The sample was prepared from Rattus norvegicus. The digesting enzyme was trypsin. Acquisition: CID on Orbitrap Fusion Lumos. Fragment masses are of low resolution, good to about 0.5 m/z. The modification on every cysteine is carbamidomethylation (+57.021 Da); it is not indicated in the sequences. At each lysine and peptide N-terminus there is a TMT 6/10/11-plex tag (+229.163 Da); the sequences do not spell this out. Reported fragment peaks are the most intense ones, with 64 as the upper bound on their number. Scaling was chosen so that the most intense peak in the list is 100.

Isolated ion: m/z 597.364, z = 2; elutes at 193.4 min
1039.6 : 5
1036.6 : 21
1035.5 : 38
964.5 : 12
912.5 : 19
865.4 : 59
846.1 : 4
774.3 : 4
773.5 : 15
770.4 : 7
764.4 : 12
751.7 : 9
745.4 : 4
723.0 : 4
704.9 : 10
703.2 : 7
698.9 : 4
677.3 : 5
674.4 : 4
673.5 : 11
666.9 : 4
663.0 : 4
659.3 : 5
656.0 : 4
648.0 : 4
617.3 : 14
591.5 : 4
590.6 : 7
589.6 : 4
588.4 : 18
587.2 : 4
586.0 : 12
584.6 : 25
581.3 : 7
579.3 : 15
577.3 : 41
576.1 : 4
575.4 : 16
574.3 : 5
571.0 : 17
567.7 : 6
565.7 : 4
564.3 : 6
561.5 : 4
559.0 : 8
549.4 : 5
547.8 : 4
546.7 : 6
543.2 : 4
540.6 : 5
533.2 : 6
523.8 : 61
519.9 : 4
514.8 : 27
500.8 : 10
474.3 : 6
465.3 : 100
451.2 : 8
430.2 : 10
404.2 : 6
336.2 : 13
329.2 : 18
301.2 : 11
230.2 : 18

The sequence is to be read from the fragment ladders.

The precursor sits at m/z 597.364 with charge 2+, so the neutral mass is 1192.713 Da.

y ions, from the C-terminus, starting at water plus a proton (19.018):
y(n) 617.3: +598.3 = a stretch that the mass alone does not identify
y(n) 764.4: +147.1 = F
y(n) 865.4: +101.0 = T
What remains between the final y ion and the whole peptide (MH+)? 328.3 = V with the terminal +229.16

Here is the b series, read from the N-terminus and starting from a proton (1.007):
b1 329.2: +328.2 = V with the terminal +229.16
b2 430.2: +101.0 = T
b3 577.3: +147.1 = F
b4 674.4: +97.1 = P
b5 773.5: +99.1 = V
MH+ - H2O - last b ion: 402.2 = a stretch that the mass alone does not identify

Combined: VTFPV{402.2}. These steps give only the mass of each gap.

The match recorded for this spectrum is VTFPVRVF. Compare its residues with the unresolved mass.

Gap 402.2 -> RVF (402.238)
The peptide's calculated mass is 1192.717 Da.

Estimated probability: 0.99
Fragment ions: {"a1": 301.2, "b1": 329.2, "y3-NH3": 404.2, "b2": 430.2, "b6^2": 465.3, "b7^2": 514.8, "a3": 549.4, "b3": 577.3, "p-H2O^2": 588.4, "y5": 617.3, "b4": 674.4, "a5": 745.4, "y6": 764.4, "b5": 773.5, "b5 M+1": 774.3, "y7": 865.4, "b6-NH3": 912.5}